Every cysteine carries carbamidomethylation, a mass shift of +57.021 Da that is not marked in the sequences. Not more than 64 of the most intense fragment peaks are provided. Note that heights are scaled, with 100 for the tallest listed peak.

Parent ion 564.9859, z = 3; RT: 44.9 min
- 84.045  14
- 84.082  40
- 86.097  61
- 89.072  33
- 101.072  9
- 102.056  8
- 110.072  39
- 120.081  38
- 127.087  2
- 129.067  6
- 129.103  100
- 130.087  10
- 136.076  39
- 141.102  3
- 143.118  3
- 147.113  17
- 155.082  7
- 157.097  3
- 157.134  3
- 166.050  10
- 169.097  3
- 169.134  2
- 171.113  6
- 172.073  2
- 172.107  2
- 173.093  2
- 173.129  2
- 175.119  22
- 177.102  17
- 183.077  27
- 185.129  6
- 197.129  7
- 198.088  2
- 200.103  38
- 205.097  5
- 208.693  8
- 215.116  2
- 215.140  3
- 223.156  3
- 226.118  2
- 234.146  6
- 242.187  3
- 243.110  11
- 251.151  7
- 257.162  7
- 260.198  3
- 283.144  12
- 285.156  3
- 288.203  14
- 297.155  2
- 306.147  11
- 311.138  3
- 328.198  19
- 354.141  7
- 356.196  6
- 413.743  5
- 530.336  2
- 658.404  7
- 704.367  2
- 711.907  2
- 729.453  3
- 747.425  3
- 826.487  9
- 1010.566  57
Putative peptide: AQAGGGLKPSPAQLELR
Probability: 90%
Chemical formula: C73H125N23O23
Matched intensity: 40%
Bond coverage: 6 of 16
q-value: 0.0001
Species: Felis catus
Observed mass: 1691.936 Da
Peak annotations: 84.045 [immonium E-H2O]; 84.082 [immonium K-NH3]; 86.097 [immonium L/I]; 101.072 [immonium Q]; 102.056 [immonium E]; 172.073 [int GGG]; 172.107 [a2]; 175.119 [y1]; 183.077 [b2-NH3]; 200.103 [b2]; 243.110 [int AGGG]; 285.156 [int GGGL]; 288.203 [y2]; 297.155 [int PAQ]; 311.138 [b4-NH3]; 413.743 [y7(2+)]; 711.907 [y14(2+)]; 747.425 [y15(2+)]; 1010.566 [y9]

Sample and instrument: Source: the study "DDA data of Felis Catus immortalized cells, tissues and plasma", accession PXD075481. This sample is of Felis catus origin. Experimental condition: material: brain tissue; health: healthy. Protein cleavage by trypsin. Fragment spectra were generated by HCD and measured on Q Exactive HF.